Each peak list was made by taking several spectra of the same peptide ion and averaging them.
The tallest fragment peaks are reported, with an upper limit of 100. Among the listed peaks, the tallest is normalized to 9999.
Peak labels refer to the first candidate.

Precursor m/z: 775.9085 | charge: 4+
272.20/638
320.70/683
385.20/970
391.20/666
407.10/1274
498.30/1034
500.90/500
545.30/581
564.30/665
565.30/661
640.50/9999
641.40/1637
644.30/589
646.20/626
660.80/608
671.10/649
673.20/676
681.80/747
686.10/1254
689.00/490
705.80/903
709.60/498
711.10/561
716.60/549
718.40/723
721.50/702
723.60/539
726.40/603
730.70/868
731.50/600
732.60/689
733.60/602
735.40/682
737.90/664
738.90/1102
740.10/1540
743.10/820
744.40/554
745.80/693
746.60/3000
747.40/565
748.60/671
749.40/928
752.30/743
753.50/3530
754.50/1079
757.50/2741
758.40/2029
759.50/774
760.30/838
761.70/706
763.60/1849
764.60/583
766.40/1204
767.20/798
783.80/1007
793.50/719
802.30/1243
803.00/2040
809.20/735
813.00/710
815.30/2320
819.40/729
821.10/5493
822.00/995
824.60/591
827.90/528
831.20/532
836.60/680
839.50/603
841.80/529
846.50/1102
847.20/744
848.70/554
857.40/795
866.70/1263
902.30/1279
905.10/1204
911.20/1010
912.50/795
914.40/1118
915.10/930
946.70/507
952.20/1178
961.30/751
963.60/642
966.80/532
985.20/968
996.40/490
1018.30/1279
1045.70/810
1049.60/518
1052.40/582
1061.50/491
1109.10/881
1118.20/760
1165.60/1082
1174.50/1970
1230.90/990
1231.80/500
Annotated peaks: y6 (640.50); y7 +L (753.50); y8 +L (866.70); y14(2+) (749.40); b7 (802.30); b14(2+) (746.60); b15(2+) +L (803.00); b16(2+) +S (846.50); b17(2+) +E (911.20); b21(2+) (1118.20); b22(2+) +L (1174.50); y14-H2O(2+) (740.10); b21-H2O(2+) (1109.10); b22-H2O(2+) (1165.60); b19(2+) or b9 (1018.30); y6 isotope (641.40); y7 isotope (754.50)
Best match: EHTFSSLLCASDAELSETLSLLLPPTVVK (prob. 99%)
Formula: C138H226N32O46S
Matched intensity: 32%
Backbone bonds with an ion: 8 of 28
Order taken from the database: E1-L7, L8-E14, T18-L21, P24-K29

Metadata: The analysed material came from Rattus norvegicus. Which fragmentation method? CID. Expect fragment mass errors of up to 0.5 m/z.